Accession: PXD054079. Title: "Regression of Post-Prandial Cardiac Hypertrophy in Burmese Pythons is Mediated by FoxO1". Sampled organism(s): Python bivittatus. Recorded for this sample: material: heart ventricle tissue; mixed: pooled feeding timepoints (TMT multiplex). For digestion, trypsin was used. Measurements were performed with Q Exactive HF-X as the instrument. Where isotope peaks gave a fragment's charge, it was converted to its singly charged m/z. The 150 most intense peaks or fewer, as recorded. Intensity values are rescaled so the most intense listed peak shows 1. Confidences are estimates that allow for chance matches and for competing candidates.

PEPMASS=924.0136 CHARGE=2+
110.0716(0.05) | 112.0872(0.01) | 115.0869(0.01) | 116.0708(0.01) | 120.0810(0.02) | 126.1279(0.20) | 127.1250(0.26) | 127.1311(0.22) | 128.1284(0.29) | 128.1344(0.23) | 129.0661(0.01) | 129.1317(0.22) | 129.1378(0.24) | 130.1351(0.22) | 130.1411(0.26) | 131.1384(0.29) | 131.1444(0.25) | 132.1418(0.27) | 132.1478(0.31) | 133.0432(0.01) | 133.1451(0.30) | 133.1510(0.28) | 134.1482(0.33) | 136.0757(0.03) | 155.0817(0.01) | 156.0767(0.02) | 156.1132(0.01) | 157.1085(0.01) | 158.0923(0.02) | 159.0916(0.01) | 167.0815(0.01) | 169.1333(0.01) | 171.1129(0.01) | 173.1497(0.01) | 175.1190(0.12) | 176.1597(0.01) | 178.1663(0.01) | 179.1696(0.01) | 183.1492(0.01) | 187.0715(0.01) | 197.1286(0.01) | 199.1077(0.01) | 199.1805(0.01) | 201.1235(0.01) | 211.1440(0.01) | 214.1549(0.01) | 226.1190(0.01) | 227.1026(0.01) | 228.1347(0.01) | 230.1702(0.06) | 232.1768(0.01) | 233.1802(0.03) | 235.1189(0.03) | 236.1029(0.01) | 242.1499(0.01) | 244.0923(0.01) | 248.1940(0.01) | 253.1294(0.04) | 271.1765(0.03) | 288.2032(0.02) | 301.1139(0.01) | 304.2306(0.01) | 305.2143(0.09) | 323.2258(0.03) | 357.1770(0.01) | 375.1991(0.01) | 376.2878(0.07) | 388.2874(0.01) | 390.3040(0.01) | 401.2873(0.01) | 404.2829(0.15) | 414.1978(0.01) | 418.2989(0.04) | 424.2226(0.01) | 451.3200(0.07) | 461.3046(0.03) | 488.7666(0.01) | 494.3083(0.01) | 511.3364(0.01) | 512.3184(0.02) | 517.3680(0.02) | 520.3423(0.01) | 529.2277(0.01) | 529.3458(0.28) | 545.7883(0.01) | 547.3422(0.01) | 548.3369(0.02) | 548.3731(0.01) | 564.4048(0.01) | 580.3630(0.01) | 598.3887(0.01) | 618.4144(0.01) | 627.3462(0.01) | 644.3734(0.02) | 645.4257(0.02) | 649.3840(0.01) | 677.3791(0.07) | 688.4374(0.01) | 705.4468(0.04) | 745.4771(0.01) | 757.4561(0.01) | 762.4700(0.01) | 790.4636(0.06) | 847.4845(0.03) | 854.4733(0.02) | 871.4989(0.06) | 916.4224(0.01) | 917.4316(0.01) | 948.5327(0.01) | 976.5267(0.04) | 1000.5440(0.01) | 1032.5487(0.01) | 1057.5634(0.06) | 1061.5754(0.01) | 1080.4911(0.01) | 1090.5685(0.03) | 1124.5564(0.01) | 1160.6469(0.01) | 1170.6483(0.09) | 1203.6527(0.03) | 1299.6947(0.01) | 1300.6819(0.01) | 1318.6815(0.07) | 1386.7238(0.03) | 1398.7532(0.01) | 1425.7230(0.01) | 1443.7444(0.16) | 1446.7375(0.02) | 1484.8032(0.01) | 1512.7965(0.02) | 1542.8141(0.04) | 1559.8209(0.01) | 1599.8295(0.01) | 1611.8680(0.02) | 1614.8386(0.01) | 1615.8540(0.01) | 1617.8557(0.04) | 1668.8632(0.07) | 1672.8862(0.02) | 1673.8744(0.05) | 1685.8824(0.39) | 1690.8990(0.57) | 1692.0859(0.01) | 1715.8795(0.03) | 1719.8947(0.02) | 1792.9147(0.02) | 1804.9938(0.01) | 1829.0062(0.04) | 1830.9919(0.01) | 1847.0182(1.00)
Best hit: (+304.21)-VGSELGENLDQILR
Certainty: 99%
Molecular formula: C73[13C]7H136N20[15N]2O27
Precursor mass error: +0.3 ppm
Intensity explained: 75%
Cleavages seen: 13 of 13
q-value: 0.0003
Organism: Python bivittatus
Residues the ladder does not order: none
What each peak is: 175.1190 [y1], 288.2032 [y2], 401.2873 [y3], 529.3458 [y4], 644.3734 [y5], 757.4561 [y6], 871.4989 [y7], 1000.5440 [y8], 1057.5634 [y9], 1170.6483 [y10], 1299.6947 [y11], 1386.7238 [y12], 1443.7444 [y13], 404.2829 [b1], 461.3046 [b2], 548.3369 [b3], 677.3791 [b4], 790.4636 [b5], 847.4845 [b6], 976.5267 [b7], 1090.5685 [b8], 1203.6527 [b9], 1318.6815 [b10], 1446.7375 [b11], 1559.8209 [b12], 157.1085 [y1-H2O], 158.0923 [y1-NH3], 271.1765 [y2-NH3], 511.3364 [y4-H2O], 512.3184 [y4-NH3], 627.3462 [y5-NH3], 854.4733 [y7-NH3], 1425.7230 [y13-H2O], 1300.6819 [b10-H2O], 376.2878 [a1], 520.3423 [a3], 649.3840 [a4], 762.4700 [a5], 948.5327 [a7], 1847.0182 [precursor], 301.1139 [GEN internal], 357.1770 [ENL internal], 414.1978 [LGEN internal], 112.0872 [imm R-NH3], 305.2143 [tag ion], 126.1279 [reporter ion], 127.1250 [reporter ion], 127.1311 [reporter ion], 128.1284 [reporter ion], 128.1344 [reporter ion], 129.1317 [reporter ion], 129.1378 [reporter ion], 130.1351 [reporter ion], 130.1411 [reporter ion], 131.1384 [reporter ion], 131.1444 [reporter ion], 132.1418 [reporter ion], 132.1478 [reporter ion], 133.1451 [reporter ion], 133.1510 [reporter ion], 134.1482 [reporter ion]